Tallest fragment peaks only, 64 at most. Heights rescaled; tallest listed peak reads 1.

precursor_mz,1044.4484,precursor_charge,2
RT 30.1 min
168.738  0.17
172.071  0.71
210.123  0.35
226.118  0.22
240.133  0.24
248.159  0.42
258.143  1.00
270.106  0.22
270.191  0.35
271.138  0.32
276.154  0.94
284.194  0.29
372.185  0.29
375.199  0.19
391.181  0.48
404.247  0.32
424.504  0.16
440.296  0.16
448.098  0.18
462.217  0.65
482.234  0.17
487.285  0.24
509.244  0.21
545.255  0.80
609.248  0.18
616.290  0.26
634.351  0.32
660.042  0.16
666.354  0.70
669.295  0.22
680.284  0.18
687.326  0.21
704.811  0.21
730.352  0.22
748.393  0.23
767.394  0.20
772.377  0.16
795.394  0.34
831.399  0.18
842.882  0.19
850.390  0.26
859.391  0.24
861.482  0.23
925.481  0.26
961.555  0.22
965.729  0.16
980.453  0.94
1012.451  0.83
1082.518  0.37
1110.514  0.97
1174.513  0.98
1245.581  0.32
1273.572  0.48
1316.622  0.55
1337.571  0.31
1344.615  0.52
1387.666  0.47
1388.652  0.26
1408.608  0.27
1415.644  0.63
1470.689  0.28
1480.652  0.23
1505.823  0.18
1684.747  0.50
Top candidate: RLPTM[Oxidation]DEWEYAAM[Oxidation]ADEK, probability 99%
PTMs: oxidation on M5 and oxidation on M13
Chemical formula: C89H134N22O32S2
Explained intensity: 53%
Bond coverage: 10 of 16
From protein: Sulfatase-modifying factor enzyme-like domain-containing protein (Fjoh_2417, A5FH73)
Precursor neutral mass: 2086.882 Da
Ions assigned: 258.143 y(2)-H2O, 270.191 b(2), 276.154 y(2), 391.181 y(3), 462.217 y(4), 545.255 y(5)-CH4SO, 609.248 y(5), 616.290 y(6)-CH4SO, 666.354 b(6)-CH4SO, 669.295 b(10) 2+, 680.284 y(6), 687.326 y(7)-CH4SO, 704.811 b(11) 2+, 730.352 b(6), 795.394 b(7)-CH4SO, 831.399 a(7), 850.390 y(8)-CH4SO, 859.391 b(7), 1012.451 precursor-CH4SO 2+, 1110.514 b(9)-CH4SO, 1174.513 b(9), 1273.572 b(10)-CH4SO, 1337.571 b(10), 1344.615 b(11)-CH4SO, 1408.608 b(11), 1415.644 b(12)-CH4SO

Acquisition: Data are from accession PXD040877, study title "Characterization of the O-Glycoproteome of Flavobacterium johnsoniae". The sample originates from Flavobacterium johnsoniae UW101. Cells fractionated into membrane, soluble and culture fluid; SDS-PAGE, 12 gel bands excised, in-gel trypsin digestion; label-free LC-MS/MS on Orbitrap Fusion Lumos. Conditions of this sample: strain: UW101; material: soluble fraction; extract: SDS-PAGE gel bands, trypsin digest. The digesting enzyme was trypsin. Instrument = Orbitrap Fusion Lumos.